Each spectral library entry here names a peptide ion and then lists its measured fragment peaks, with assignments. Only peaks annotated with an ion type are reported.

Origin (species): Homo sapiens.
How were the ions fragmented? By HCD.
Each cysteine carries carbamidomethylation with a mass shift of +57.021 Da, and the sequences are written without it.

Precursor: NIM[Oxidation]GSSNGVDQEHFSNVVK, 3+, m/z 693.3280
110.072 5 <Imm-H>
120.081 4 <Imm-F>
129.103 16 <y1-H2O>
130.087 17 <y1-NH3>
147.114 21 <y1>
200.140 100 <a2>
202.084 5 <internal SN>
205.065 16 <internal M[Oxidation]G>
228.135 20 <b2>
246.183 19 <y2>
301.153 5 <internal SNV>
311.174 10 <b3-CH4SO>
375.172 10 <b3>
459.296 4 <y4>
546.327 19 <y5>
601.800 6 <y10++>
676.366 7 <y6-NH3>
679.843 10 <y12++>
736.868 5 <y13++>
737.369 8 <y13++ iso1>
780.378 7 <y14++>
830.458 22 <y7>
852.406 9 <y16++>
925.928 5 <y17++>
926.422 8 <y17++ iso1>
1070.527 8 <y9-NH3>
1087.564 8 <y9>
1202.590 20 <y10>
1358.683 7 <y12>
Match confidence: 99%